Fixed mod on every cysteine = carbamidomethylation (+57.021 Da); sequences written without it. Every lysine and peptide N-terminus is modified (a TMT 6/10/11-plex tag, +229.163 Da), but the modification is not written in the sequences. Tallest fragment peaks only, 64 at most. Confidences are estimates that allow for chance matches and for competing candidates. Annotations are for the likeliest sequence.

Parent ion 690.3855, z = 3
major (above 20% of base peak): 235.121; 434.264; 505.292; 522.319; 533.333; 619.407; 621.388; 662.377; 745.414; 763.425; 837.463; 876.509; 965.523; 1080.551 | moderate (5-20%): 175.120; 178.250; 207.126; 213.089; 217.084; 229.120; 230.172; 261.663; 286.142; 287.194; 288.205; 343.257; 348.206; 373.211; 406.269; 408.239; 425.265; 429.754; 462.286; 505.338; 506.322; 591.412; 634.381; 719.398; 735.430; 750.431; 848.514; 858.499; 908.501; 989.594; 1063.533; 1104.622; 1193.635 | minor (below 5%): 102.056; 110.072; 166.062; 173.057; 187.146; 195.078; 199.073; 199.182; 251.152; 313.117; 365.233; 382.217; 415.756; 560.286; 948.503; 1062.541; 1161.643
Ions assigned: 175.120 = y1 +R, 288.205 = y2 +L, 425.265 = y3 +H, 522.319 = y4 +P, 261.663 = y4 2+, 621.388 = y5 +V, 750.431 = y6 +E, 837.463 = y7 +S, 908.501 = y8 +A, 965.523 = y9 +G, 1080.551 = y10 +D, 1193.635 = y11 +L, 287.194 = b1 +G, 434.264 = b2 +F, 533.333 = b3 +V, 662.377 = b4 +E, 763.425 = b5 +T, 876.509 = b6 +L, 989.594 = b7 +L, 1104.622 = b8 +D, 1161.643 = b9 +G, 408.239 = y3-NH3, 505.292 = y4-NH3, 948.503 = y9-NH3, 1062.541 = y10-H2O, 1063.533 = y10-NH3, 745.414 = b5-H2O, 858.499 = b6-H2O, 406.269 = a2, 505.338 = a3, 634.381 = a4, 735.430 = a5, 848.514 = a6, 173.057 = int. DG, 199.073 = int. SE-H2O, 207.126 = int. PH-CO, 217.084 = int. SE, 229.120 = int. VE, 235.121 = int. PH, 251.152 = int. HL, 286.142 = int. LDG, 348.206 = int. PHL, 102.056 = E immonium, 110.072 = H immonium, 230.172 = tag ion
Matches:
1. GFVETLLDGASEVPHLR, confident, 99%
Modified residues: only the fixed ones
Precursor mass error: +9.2 ppm
Explained intensity: 86%
Bonds covered: 16 of 16
Species: Desulfitobacterium hafniense
Residues whose order the peaks leave open: none

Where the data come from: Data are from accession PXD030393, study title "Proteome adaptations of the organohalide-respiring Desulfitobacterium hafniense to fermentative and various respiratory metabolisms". The analysed material came from Desulfitobacterium hafniense DCB-2. Enzymatic digestion was performed using trypsin. Spectra from Orbitrap Fusion Lumos, fragmentation method HCD.